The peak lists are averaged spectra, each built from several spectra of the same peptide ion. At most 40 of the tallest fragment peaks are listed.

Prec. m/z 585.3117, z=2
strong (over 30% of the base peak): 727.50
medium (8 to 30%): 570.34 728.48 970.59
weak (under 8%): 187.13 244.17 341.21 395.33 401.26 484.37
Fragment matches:
ion	m/z
y7	727.50
y7 iso1	728.48
y3	401.26
Proposed peptide: TVEITGPAEPR
Reliability: 0.60

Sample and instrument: The sample is from Zea mays. MS/MS fragmentation: HCD. Fragment tolerance: 0.5 m/z.